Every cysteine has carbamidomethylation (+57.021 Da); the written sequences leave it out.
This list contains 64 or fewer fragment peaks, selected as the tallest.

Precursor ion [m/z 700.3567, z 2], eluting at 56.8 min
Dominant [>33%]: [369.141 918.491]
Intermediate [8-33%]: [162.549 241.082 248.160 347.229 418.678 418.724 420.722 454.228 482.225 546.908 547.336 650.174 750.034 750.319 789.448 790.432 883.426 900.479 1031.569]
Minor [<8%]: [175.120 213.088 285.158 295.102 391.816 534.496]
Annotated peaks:
248.160,y2
347.229,y3
789.448,y7
918.491,y8
1031.569,y9
241.082,b2
369.141,b3
482.225,b4
900.479,y8-H2O
213.088,a2
454.228,a4
Best match: [Gln->pyro-Glu]-QEQIENQTVVTK - 99%
Modifications: cyclisation to pyroglutamate on the N-terminus
Error: -0.2 ppm
Explained intensity: 65%
Backbone bonds with an ion: 6 of 11
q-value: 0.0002
Source protein: LOW QUALITY PROTEIN: spectrin alpha chain, non-erythrocytic 1-like (LOC113073844, A0A6P6N087)
Protein positions: 1057-1068
Neutral mass: 1398.699 Da

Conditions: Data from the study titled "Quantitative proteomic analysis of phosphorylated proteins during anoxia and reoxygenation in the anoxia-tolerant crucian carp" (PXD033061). The origin of the sample is Carassius carassius. Sample conditions: material: brain; extract: phosphopeptides (TiO2 enrichment). Enzymatic digestion was performed using trypsin. Spectra from Q Exactive.